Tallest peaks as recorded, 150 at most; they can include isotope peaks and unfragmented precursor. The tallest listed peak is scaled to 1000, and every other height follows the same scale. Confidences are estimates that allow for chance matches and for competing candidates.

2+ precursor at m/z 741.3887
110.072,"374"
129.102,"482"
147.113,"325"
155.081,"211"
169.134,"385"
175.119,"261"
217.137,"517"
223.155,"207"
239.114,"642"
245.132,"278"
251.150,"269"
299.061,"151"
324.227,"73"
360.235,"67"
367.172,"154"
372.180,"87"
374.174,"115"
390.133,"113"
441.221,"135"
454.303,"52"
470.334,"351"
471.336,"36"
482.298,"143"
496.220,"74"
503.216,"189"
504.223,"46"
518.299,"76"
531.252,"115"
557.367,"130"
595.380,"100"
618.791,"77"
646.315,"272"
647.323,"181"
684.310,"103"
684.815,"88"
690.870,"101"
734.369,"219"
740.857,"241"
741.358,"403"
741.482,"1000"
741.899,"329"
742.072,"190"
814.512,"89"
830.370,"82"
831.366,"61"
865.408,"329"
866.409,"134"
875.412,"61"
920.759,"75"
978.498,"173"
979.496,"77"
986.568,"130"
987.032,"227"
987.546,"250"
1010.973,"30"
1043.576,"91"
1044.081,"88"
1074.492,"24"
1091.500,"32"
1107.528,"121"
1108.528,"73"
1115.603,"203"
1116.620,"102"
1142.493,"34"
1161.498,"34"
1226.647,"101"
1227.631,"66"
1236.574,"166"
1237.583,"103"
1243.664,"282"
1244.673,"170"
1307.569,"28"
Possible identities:
1. THQEGDILLVNSR 0.99
Formula: C62H104N20O22; Explained intensity: 20%; Bond coverage: 6 of 12; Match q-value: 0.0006; Measured neutral mass: 1480.763 Da
Fragment annotation: 239.114 b2, 110.072 Imm-H, 1243.664 y11, 175.119 y1, 1115.603 y10, 1244.673 y11 isotope, 367.172 b3, 986.568 y9, 1226.647 y11-NH3, 690.870 y12^2, 814.512 y7, 496.220 b4
Probable co-eluting peptide: LMEEIMSEKENK/2 at m/z 740.86, with 147.113 y1, 245.132 b2, 374.174 b3, 503.216 b4, 734.369 y6, 865.408 y7, 978.498 y8, 1236.574 y10

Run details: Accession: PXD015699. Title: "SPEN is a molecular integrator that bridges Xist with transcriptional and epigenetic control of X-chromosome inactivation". Derived from Mus musculus. Experimental condition: material: nuclear extract; extract: GFP-trap immunoprecipitate. Digestion: trypsin. Peptides were fragmented with HCD and the spectra were recorded on Q Exactive HF-X.